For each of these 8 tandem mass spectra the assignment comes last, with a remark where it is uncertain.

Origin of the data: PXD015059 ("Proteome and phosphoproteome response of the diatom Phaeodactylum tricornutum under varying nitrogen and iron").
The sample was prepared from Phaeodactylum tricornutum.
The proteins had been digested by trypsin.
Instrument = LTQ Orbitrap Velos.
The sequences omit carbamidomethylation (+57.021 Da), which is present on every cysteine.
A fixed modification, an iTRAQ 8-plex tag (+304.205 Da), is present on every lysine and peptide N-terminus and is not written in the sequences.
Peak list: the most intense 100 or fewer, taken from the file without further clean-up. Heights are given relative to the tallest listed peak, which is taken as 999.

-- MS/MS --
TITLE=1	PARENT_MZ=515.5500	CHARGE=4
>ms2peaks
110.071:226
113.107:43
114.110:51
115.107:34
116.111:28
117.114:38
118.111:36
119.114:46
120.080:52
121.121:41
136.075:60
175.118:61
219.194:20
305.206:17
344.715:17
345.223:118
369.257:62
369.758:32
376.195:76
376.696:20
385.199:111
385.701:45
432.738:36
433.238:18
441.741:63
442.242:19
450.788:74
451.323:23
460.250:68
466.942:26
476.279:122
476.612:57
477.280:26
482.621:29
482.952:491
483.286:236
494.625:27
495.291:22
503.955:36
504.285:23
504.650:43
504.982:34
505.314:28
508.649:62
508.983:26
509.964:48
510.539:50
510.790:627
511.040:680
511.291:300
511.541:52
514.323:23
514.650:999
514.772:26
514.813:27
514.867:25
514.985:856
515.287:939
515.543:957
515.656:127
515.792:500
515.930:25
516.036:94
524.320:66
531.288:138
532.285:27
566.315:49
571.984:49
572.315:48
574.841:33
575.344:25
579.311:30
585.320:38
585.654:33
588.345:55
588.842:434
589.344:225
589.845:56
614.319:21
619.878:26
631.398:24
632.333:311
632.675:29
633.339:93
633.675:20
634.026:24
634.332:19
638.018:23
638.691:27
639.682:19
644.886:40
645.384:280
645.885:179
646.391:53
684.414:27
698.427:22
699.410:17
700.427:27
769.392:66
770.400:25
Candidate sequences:
1. KYFEIHTADLGR as its M+1 isotope (high)
Theoretical neutral mass: 2057.1519 Da
Intensity explained: 45%
Backbone bonds with an ion: 10 of 11
Source protein: Annexin (PHATR_44109, B5Y5D4)
Peak labels: imm(H) 110.071 | reporter 113.107 | reporter 114.110 | reporter 115.107 | reporter 116.111 | reporter 117.114 | reporter 118.111 | reporter 119.114 | reporter 121.121 | imm(Y) 136.075 | y1 175.118 | y3 345.223 | b1^2+ 369.257 | b1^2+ isotope 369.758 | y7-H2O^2+ 376.195 | y7-H2O^2+ isotope 376.696 | y7^2+ 385.199 | y7^2+ isotope 385.701 | y8-H2O^2+ 432.738 | y8-H2O^2+ isotope 433.238 | y8^2+ 441.741 | y4-H2O 442.242 | b2^2+ 450.788 | y4 460.250 | b6^3+ 476.279 | b6^3+ isotope 476.612 | b7^3+ 509.964 | precursor-H2O^4+ 510.790 | precursor-NH3^4+ 511.040 | precursor-NH3^4+ isotope 511.291 | precursor-NH3^4+ 2nd isotope 511.541 | b3^2+ 524.320 | y5 531.288 | b9^3+ 571.984 | b9^3+ isotope 572.315 | b4^2+ 588.842 | b4^2+ isotope 589.344 | b4^2+ 2nd isotope 589.845 | y6-H2O 614.319 | y6 632.333 | y6 isotope 633.339 | b5^2+ 645.384 | b5^2+ isotope 645.885 | b5^2+ 2nd isotope 646.391 | y7 769.392 | y7 isotope 770.400

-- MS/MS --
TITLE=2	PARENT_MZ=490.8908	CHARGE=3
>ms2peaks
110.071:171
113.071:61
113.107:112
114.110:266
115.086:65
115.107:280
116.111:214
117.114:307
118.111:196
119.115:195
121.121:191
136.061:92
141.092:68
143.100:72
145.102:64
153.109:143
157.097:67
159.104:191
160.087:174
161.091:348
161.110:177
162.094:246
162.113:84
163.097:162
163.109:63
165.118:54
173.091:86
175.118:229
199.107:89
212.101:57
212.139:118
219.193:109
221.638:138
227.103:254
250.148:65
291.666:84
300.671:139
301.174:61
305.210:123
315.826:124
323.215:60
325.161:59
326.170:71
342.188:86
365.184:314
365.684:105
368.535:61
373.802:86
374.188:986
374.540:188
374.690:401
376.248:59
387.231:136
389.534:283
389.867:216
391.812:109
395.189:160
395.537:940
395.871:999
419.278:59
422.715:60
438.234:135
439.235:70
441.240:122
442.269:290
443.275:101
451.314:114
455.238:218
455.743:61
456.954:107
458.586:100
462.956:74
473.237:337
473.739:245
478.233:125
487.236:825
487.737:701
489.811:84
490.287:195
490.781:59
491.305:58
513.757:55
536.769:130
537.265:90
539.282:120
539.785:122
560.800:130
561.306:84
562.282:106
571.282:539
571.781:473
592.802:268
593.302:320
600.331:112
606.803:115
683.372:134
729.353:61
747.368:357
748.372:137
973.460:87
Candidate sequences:
1. HGTM[+15.9949]PEVS[+79.9663]AAA (high)
Theoretical neutral mass: 1469.6529 Da
Error: -1.5 ppm
Intensity explained: 48%
Backbone bonds with an ion: 8 of 10
Source protein: Nitrate/nitrite transporter (PTTT1_LOCUS48196, A0A8J9X9F9)
Peak labels: imm(H) 110.071 | reporter 113.107 | reporter 114.110 | reporter 115.107 | reporter 116.111 | reporter 117.114 | reporter 118.111 | reporter 119.115 | reporter 121.121 | y2 161.091 | b1^2+ 221.638 | b2^2+ 250.148 | b3-H2O^2+ 291.666 | b3^2+ 300.671 | b3^2+ isotope 301.174 | cleaved tag 305.210 | int(PEV) 326.170 | b4-H2O^2+ 365.184 | b4-H2O^2+ isotope 365.684 | b4^2+ 374.188 | b4^2+ isotope 374.690 | b5^2+ 422.715 | b1 442.269 | b1 isotope 443.275 | b6-H2O^2+ 478.233 | b6^2+ 487.236 | b6^2+ isotope 487.737 | b7^2+ 536.769 | b8-H3PO4^2+ 571.282 | b8-H3PO4^2+ isotope 571.781 | b3 600.331 | b9-H3PO4^2+ 606.803 | b4-CH4SO 683.372 | b4-H2O 729.353 | b4 747.368 | b4 isotope 748.372 | b6 973.460

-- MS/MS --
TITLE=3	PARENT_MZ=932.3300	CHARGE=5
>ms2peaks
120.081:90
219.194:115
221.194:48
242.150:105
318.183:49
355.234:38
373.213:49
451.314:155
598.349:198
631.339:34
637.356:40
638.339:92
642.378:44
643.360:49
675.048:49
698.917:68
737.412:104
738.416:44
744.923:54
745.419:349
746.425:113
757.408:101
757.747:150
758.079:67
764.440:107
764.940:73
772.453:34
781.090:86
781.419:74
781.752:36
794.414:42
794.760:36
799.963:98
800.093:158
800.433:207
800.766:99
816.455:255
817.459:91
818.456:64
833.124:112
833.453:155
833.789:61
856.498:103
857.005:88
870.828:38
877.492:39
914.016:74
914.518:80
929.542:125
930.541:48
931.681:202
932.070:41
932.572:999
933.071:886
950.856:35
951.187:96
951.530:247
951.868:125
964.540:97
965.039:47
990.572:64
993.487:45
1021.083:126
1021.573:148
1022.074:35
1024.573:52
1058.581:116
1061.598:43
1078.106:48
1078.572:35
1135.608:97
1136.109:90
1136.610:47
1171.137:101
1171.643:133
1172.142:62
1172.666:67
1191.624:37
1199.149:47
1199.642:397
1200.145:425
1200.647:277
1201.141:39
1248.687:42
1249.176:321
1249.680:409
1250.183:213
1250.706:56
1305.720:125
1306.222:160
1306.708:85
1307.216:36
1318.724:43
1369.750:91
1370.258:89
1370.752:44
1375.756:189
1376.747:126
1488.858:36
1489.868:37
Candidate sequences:
1. FADVPGGFKALDTINDAGVLQIVAFIGFLELAFM[+15.9949]K as its M+1 isotope (high)
Theoretical neutral mass: 4655.5845 Da
Intensity explained: 56%
Backbone bonds with an ion: 24 of 34
Source protein: Protein fucoxanthin chlorophyll a/c protein (PTTT1_LOCUS50574, A0A8J9X892)
Peak labels: int(LQ) 242.150 | int(VAF) 318.183 | int(LQI) 355.234 | y3^2+ 373.213 | y1 451.314 | y2 598.349 | b3 638.339 | b4 737.412 | b4 isotope 738.416 | y10^2+ 744.923 | y3 745.419 | y3 isotope 746.425 | b9^2+ 764.440 | b9^2+ isotope 764.940 | b10^2+ 799.963 | y4 816.455 | y4 isotope 817.459 | y4 2nd isotope 818.456 | b11^2+ 856.498 | b11^2+ isotope 857.005 | b12^2+ 914.016 | b12^2+ isotope 914.518 | y5 929.542 | y5 isotope 930.541 | y14-NH3^2+ 951.530 | b13^2+ 964.540 | b13^2+ isotope 965.039 | b14^2+ 1021.083 | y6 1058.581 | b15^2+ 1078.106 | b16^2+ 1135.608 | b16^2+ isotope 1136.109 | b16^2+ 2nd isotope 1136.610 | b17^2+ 1171.137 | b17^2+ isotope 1171.643 | b17^2+ 2nd isotope 1172.142 | b18^2+ 1199.642 | b18^2+ isotope 1200.145 | b18^2+ 2nd isotope 1200.647 | b18^2+ 3rd isotope 1201.141 | b19^2+ 1249.176 | b19^2+ isotope 1249.680 | b19^2+ 2nd isotope 1250.183 | b20^2+ 1305.720 | b20^2+ isotope 1306.222 | y8 1318.724 | b21^2+ 1369.750 | b21^2+ isotope 1370.258 | b21^2+ 2nd isotope 1370.752 | y9 1375.756 | y10 1488.858 | y10 isotope 1489.868

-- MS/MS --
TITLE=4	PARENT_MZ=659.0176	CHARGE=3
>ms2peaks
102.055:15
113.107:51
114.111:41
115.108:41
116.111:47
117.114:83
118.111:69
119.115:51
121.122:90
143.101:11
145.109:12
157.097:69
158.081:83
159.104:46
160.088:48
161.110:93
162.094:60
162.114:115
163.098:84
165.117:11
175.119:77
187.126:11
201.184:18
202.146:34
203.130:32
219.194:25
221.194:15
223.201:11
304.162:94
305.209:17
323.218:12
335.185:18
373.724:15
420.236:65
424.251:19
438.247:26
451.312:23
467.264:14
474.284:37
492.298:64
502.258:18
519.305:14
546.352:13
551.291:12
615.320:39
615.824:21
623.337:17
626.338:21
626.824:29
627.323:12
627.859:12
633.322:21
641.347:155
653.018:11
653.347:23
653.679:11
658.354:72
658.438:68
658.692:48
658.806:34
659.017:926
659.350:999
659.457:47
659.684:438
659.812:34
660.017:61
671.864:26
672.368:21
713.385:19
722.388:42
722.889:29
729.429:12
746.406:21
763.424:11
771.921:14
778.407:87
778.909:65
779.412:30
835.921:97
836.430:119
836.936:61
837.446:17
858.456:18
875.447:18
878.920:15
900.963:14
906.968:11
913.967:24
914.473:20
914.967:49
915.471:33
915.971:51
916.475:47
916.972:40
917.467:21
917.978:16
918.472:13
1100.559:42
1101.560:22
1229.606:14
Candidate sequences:
1. DVARQ[+0.9840]PQELTVEER (high)
Theoretical neutral mass: 1974.0325 Da
Error: -0.8 ppm
Intensity explained: 67%
Backbone bonds with an ion: 12 of 13
Source protein: 14-3-3 domain-containing protein (PTTT1_LOCUS22223, A0A8J9X2B9)
Peak labels: imm(E) 102.055 | reporter 113.107 | reporter 114.111 | reporter 115.108 | reporter 116.111 | reporter 117.114 | reporter 118.111 | reporter 119.115 | reporter 121.122 | y1 175.119 | y2 304.162 | b4^2+ 373.724 | b1 420.236 | b5^2+ 438.247 | y8^2+ 502.258 | b2 519.305 | b8^2+ 615.320 | b8^2+ isotope 615.824 | y5 633.322 | precursor-H2O^3+ 653.018 | precursor-NH3^3+ 653.347 | precursor-NH3^3+ isotope 653.679 | precursor^3+ 659.017 | precursor^3+ isotope 659.350 | precursor^3+ 2nd isotope 659.684 | precursor^3+ 3rd isotope 660.017 | b9^2+ 671.864 | b9^2+ isotope 672.368 | b10-H2O^2+ 713.385 | b10^2+ 722.388 | b10^2+ isotope 722.889 | b4-NH3 729.429 | y6 746.406 | b11-NH3^2+ 763.424 | b11^2+ 771.921 | y13^2+ 778.407 | y13^2+ isotope 778.909 | y13^2+ 2nd isotope 779.412 | b12^2+ 836.430 | b12^2+ isotope 836.936 | b5-NH3 858.456 | y7 875.447 | b13^2+ 900.963 | y9 1100.559 | y9 isotope 1101.560 | y10 1229.606

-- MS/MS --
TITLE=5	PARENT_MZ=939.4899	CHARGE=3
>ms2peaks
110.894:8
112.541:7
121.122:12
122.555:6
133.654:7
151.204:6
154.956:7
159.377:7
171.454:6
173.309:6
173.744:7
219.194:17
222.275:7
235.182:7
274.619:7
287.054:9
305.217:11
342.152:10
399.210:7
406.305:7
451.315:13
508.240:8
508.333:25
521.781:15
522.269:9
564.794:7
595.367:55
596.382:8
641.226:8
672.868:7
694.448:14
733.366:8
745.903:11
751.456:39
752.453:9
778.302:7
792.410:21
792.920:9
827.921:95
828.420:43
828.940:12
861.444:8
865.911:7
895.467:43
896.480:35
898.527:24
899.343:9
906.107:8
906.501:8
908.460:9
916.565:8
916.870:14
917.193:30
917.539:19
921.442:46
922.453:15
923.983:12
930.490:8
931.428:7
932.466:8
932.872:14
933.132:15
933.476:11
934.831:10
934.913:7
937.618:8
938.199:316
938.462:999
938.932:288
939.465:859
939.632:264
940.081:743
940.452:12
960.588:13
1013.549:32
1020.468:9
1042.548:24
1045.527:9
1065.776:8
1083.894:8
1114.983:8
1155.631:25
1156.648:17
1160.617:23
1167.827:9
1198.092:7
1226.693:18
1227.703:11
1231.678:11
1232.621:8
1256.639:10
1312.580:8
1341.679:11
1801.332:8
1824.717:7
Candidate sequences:
1. IM[+15.9949]TYNVLADQNAFDFGVSGK as its M+2 isotope (fairly high)
Theoretical neutral mass: 2813.4519 Da
Intensity explained: 6%
Backbone bonds with an ion: 9 of 19
Source protein: Endonuclease/exonuclease/phosphatase domain-containing protein (PTTT1_LOCUS55379, A0A8J9TH67)
Peak labels: reporter 121.122 | y1 451.315 | y2 508.333 | y3 595.367 | y5 751.456 | y5 isotope 752.453 | y6 898.527 | y7 1013.549 | b6 1042.548 | b7 1155.631 | y8 1160.617

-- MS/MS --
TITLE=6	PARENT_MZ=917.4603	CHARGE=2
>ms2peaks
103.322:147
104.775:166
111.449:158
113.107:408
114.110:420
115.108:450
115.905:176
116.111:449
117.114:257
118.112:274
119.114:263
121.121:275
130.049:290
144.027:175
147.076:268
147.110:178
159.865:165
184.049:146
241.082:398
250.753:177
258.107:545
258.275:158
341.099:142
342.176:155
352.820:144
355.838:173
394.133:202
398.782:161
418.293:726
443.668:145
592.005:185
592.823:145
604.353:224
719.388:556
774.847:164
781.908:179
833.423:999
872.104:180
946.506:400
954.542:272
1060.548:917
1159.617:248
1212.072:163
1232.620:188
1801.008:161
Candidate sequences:
1. LGEDNINVVEGNEQ (high)
Theoretical neutral mass: 1832.9059 Da
Error: +0.1 ppm
Intensity explained: 64%
Backbone bonds with an ion: 8 of 13
Source protein: Serine protease 1 (PRSS1, P00760)
Peak labels: reporter 113.107 | reporter 114.110 | reporter 115.108 | reporter 116.111 | reporter 117.114 | reporter 118.112 | reporter 119.114 | reporter 121.121 | y1-NH3 130.049 | y1 147.076 | y2-H2O 258.107 | int(NIN) 342.176 | b1 418.293 | b3 604.353 | b4 719.388 | b5 833.423 | b6 946.506 | b7 1060.548 | b8 1159.617

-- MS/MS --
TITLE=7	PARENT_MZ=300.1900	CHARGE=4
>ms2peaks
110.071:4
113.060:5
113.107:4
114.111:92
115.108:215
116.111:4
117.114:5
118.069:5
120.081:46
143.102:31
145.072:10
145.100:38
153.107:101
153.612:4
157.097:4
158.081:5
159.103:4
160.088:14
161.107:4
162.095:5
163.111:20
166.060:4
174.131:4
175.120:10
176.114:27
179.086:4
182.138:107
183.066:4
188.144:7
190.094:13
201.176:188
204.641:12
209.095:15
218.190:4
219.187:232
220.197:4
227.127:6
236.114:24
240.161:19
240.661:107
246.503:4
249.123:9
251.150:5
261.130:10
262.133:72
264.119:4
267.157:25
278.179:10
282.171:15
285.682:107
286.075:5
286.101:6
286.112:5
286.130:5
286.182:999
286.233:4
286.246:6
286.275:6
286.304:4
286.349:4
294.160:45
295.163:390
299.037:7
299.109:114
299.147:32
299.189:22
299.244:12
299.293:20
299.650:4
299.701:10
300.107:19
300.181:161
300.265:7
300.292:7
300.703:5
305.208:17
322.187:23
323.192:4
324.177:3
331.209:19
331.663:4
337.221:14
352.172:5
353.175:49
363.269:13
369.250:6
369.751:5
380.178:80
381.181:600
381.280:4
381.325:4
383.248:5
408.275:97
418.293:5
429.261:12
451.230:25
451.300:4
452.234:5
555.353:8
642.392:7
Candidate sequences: no reliable match

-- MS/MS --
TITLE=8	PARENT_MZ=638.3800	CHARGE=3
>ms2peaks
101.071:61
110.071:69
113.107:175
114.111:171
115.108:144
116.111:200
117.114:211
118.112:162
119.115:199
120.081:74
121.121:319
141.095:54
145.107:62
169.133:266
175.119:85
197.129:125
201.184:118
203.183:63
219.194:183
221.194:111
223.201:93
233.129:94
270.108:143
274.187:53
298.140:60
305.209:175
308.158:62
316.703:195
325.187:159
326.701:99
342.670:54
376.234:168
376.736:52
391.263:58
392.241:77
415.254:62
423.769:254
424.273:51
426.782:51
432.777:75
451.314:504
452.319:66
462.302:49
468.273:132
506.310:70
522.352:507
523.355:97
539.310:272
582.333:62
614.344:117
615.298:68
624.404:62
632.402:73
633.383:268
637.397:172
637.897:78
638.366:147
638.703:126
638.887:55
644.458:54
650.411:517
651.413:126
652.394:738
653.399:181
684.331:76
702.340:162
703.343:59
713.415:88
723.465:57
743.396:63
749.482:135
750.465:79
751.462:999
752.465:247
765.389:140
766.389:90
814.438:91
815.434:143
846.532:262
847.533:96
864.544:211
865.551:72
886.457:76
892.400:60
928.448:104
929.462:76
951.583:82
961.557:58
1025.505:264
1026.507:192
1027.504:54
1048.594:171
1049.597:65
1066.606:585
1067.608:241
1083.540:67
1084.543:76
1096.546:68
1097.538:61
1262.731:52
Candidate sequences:
1. SFLVISDPVQAK as its M+1 isotope (high)
Theoretical neutral mass: 1911.1291 Da
Intensity explained: 64%
Backbone bonds with an ion: 11 of 11
Source protein: Lutein deficient 1-like protein (LUT1-1, B7GCY2)
Peak labels: imm(Q) 101.071 | reporter 113.107 | reporter 114.111 | reporter 115.108 | reporter 116.111 | reporter 117.114 | reporter 118.112 | reporter 119.115 | reporter 121.121 | int(PV-CO) 169.133 | int(PV) 197.129 | cleaved tag 305.209 | int(PVQ) 325.187 | b1 392.241 | y5-NH3^2+ 415.254 | y5^2+ 423.769 | y5^2+ isotope 424.273 | y1 451.314 | y1 isotope 452.319 | y2 522.352 | y2 isotope 523.355 | b2 539.310 | a3 624.404 | y3-H2O 632.402 | y3-NH3 633.383 | y3 650.411 | y3 isotope 651.413 | b3 652.394 | b3 isotope 653.399 | a4 723.465 | y4 749.482 | b4 751.462 | b4 isotope 752.465 | y5 846.532 | y5 isotope 847.533 | b5 864.544 | b5 isotope 865.551 | b6 951.583 | y6 961.557 | y7 1048.594 | y7 isotope 1049.597 | b7 1066.606 | b7 isotope 1067.608 | b9 1262.731